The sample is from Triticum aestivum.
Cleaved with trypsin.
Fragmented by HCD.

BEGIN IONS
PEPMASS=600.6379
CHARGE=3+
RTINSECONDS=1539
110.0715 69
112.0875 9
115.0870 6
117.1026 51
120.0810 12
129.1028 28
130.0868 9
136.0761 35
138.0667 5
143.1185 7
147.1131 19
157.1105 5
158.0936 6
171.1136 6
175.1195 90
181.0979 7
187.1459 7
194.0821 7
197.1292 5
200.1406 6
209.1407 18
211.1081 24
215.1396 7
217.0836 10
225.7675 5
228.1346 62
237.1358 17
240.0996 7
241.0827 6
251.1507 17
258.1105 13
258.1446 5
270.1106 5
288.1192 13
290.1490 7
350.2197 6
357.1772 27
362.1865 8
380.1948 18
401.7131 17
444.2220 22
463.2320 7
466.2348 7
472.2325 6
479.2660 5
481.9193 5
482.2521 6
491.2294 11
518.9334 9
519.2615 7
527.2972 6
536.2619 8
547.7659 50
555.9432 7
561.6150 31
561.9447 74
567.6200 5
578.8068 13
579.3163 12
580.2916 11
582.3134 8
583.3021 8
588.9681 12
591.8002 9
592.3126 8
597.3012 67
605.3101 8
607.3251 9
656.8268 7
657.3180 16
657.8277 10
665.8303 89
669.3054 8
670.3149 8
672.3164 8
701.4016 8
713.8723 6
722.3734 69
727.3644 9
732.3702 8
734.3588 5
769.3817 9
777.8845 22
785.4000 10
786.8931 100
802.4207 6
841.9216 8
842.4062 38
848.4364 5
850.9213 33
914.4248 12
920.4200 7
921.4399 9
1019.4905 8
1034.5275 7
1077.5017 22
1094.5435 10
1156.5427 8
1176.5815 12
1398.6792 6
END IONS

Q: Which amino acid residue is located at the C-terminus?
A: Arginine [R].

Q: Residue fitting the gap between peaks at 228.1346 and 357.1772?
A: That is a gap of 129.0426, so it matches glutamate (E) (residue mass 129.0426).

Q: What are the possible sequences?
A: VQELHVYELNERDR (0.99)

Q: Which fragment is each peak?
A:
* 110.07 = H immonium
* 112.09 = R-NH3 immonium
* 136.08 = Y immonium
* 157.11 = y1-H2O
* 158.09 = y1-NH3
* 175.12 = y1
* 200.14 = a2
* 209.14 = internal HV-CO
* 211.11 = b2-NH3
* 228.13 = b2
* 237.14 = internal HV
* 240.10 = internal QE-H2O
* 251.15 = internal LH
* 258.11 = internal QE
* 290.15 = y2
* 350.22 = internal LHV
* 357.18 = b3
* 362.19 = internal ELH-H2O
* 380.19 = internal ELH
* 401.71 = y6 2+
* 466.23 = y7 2+
* 479.27 = internal ELHV
* 481.92 = y11 3+
* 482.25 = y11 3+ isotope
* 547.77 = y8 2+
* 567.62 = y13 3+
* 597.30 = y9 2+
* 607.33 = b5
* 656.83 = y10-H2O 2+
* 657.32 = y10-NH3 2+
* 665.83 = y10 2+
* 722.37 = y11 2+
* 777.88 = y12-H2O 2+
* 785.40 = y6-NH3
* 786.89 = y12 2+
* 802.42 = y6
* 841.92 = y13-H2O 2+
* 842.41 = y13-NH3 2+
* 850.92 = y13 2+
* 1077.50 = y8-NH3